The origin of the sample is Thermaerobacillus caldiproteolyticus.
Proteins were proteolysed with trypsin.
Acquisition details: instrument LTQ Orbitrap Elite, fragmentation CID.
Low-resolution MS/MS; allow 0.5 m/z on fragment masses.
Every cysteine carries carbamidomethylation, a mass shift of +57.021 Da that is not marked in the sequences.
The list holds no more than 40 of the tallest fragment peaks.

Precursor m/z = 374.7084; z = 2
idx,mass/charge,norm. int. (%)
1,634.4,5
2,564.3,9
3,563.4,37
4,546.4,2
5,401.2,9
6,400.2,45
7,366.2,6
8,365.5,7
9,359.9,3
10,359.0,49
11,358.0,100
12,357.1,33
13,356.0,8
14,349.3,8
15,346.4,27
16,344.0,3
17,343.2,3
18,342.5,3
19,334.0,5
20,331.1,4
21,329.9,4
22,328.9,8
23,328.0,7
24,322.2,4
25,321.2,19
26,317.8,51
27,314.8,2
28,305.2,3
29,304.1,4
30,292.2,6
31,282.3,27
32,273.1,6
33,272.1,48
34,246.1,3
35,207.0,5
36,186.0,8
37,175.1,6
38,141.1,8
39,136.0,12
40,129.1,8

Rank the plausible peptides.
GGAYKPR (prob. 0.99)

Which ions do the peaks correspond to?
immonium Y = 136.0, y1 = 175.1, b3 = 186.0, y2 = 272.1, y4²⁺ = 282.3, y5²⁺ = 317.8, a4 = 321.2, b4-H2O = 331.1, y6²⁺ = 346.4, y3 = 400.2, y3+i = 401.2, y4 = 563.4, y4+i = 564.3, y5 = 634.4

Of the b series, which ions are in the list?
b3.